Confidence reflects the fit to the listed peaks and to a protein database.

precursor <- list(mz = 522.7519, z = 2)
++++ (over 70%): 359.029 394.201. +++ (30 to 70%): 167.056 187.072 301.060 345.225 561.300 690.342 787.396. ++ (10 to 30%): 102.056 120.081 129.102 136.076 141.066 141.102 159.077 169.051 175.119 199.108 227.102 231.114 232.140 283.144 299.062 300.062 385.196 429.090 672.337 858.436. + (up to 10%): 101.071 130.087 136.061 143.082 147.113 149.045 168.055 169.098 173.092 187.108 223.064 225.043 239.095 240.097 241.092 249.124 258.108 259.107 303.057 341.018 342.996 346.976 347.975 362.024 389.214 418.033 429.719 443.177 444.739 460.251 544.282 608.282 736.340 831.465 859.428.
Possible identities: {"GEAPETDIGR": "99%"}
Modifications: none
Elemental formula: C42H69N13O18
Monoisotopic mass: 1043.4884 Da
Mass error: +0.9 ppm
Explained intensity: 52%
Cleavages seen: 8 of 9
From protein: DE-cadherin (shg, Q24298)
Protein's organism: Drosophila melanogaster
Marked peaks: 175.119 y1 | 232.140 y2 | 345.225 y3 | 460.251 y4 | 561.300 y5 | 690.342 y6 | 787.396 y7 | 394.201 y7 2+ | 858.436 y8 | 429.719 y8 2+ | 187.072 b2 | 258.108 b3 | 672.337 y6-H2O | 385.196 y7-H2O 2+ | 240.097 b3-H2O | 159.077 a2 | 141.102 internal AP-CO | 169.098 internal AP | 199.108 internal PE-CO | 227.102 internal PE | 443.177 internal PETD | 102.056 Imm-E

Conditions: The sample was prepared from Drosophila melanogaster. Peptides were generated by digestion with trypsin. How were the spectra acquired? On Q Exactive, using HCD.